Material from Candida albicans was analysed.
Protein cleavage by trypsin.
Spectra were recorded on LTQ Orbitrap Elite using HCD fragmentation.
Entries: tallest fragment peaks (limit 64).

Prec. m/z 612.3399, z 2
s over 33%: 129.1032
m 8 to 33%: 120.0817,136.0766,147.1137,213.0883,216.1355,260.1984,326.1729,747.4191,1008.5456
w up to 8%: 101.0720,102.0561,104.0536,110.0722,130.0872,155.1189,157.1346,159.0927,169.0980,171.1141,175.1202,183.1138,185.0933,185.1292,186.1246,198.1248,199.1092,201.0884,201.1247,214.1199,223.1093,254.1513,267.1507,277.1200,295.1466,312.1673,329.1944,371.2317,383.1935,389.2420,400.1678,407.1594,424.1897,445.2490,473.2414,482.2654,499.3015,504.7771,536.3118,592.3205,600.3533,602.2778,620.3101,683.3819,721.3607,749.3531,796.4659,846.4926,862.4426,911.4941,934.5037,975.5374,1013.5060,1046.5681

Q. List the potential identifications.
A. SKPDIFFEIK (very strong)

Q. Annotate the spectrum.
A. 102.0561 (E immonium) | 120.0817 (F immonium) | 129.1032 (y1-H2O) | 130.0872 (y1-NH3) | 147.1137 (y1) | 198.1248 (b2-H2O) | 199.1092 (b2-NH3) | 216.1355 (b2) | 260.1984 (y2) | 326.1729 (internal PDI) | 371.2317 (y3-H2O) | 389.2420 (y3) | 424.1897 (internal FFE) | 473.2414 (internal PDIF) | 504.7771 (y8++) | 536.3118 (y4) | 620.3101 (internal PDIFF) | 683.3819 (y5) | 749.3531 (internal PDIFFE) | 796.4659 (y6) | 911.4941 (y7) | 1008.5456 (y8)